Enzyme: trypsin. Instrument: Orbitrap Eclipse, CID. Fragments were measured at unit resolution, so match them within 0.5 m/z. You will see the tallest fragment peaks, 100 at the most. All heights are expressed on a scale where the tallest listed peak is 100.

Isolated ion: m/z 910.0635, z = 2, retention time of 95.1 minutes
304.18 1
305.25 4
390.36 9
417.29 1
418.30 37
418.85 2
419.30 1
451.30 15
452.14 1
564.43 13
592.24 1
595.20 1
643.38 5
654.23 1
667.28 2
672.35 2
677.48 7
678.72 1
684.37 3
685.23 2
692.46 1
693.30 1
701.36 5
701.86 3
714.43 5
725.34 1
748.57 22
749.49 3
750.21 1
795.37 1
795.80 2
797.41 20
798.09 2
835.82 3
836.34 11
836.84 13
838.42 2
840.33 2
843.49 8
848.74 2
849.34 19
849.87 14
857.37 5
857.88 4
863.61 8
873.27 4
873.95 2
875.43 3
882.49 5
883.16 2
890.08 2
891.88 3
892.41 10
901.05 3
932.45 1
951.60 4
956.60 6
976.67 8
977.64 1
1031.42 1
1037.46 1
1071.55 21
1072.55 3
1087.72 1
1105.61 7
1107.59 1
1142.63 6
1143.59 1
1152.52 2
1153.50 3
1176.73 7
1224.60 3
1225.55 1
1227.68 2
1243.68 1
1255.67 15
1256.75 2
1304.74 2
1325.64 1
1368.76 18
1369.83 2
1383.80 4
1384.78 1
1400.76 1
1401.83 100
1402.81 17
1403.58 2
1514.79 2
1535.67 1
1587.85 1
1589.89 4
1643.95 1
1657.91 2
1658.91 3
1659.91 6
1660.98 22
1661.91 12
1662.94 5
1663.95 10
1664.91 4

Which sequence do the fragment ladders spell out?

The precursor m/z of 910.0635 at charge 2+ translates to a neutral mass of 1818.112 Da.

y ions read from the C-terminal end; the starting point is water plus a proton (19.018):
y1 451.30: +432.28 = K(+304.21)
y2 564.43: +113.13 = L/I
y3 677.48: +113.05 = L/I
y4 748.57: +71.09 = A
y5 863.61: +115.04 = D
y6 976.67: +113.06 = L/I
y7 1105.61: +128.94 = E
y8 1176.73: +71.12 = A
y10 1401.83: +225.10 = tentatively P + Q, order unknown
Beyond the last y ion, up to the whole peptide (MH+): 417.29 = L/I with the terminal +304.21

The b series goes from the N-terminus, and its starting value is a proton (1.007):
b1 418.30: +417.29 = L/I with the terminal +304.21
b3 643.38: +225.08 = tentatively P + Q, order unknown
b4 714.43: +71.05 = A
b5 843.49: +129.06 = E
b6 956.60: +113.11 = L/I
b7 1071.55: +114.95 = D
b8 1142.63: +71.08 = A
b9 1255.67: +113.04 = L/I
b10 1368.76: +113.09 = L/I
Subtracting water and the last b ion from MH+: 432.35 = K(+304.21)

Together the steps give (+304.21)-L{225.08}AELDALLK(+304.21), with each open stretch written as its mass. L = Leu or Ile.

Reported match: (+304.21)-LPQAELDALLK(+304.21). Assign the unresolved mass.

225.08: PQ, 225.111 by calculation
Its calculated mass is 1818.111 Da, and the precursor gives 1818.112.

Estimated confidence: confident
Marked peaks: 390.36 [a1] | 418.30 [b1] | 451.30 [y1] | 452.14 [y1 isotope] | 564.43 [y2] | 643.38 [b3] | 677.48 [y3] | 701.36 [y10++] | 714.43 [b4] | 748.57 [y4] | 749.49 [y4 isotope] | 843.49 [b5] | 863.61 [y5] | 901.05 [prec-H2O++] | 956.60 [b6] | 976.67 [y6] | 977.64 [y6 isotope] | 1071.55 [b7] | 1072.55 [b7 isotope] | 1105.61 [y7] | 1142.63 [b8] | 1143.59 [b8 isotope] | 1176.73 [y8] | 1255.67 [b9] | 1256.75 [b9 isotope] | 1368.76 [b10] | 1369.83 [b10 isotope] | 1383.80 [y10-H2O] | 1401.83 [y10] | 1402.81 [y10 isotope]